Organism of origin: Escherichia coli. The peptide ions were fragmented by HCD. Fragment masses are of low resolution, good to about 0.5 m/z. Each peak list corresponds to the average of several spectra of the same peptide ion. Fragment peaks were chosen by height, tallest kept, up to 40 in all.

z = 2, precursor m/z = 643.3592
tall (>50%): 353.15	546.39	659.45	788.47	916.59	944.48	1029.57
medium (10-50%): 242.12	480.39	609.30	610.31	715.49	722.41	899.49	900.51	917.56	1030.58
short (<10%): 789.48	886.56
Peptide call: QQLQEILSQAK
Assignment confidence: 0.99
Other contenders: none in contention
Molecular formula: C55H96N16O19 | Organism: Escherichia coli | Order not shown by the fragments: L7-K11
Matched peaks:
  353.15 b3-NH3
  480.39 b4-H2O
  546.39 y5
  609.30 b5-H2O
  610.31 b5-NH3
  659.45 y6
  722.41 b6-H2O
  788.47 y7
  789.48 y7 M+1
  899.49 y8-NH3
  900.51 y8-NH3 M+1
  916.59 y8
  917.56 y8 M+1
  1029.57 y9
  1030.58 y9 M+1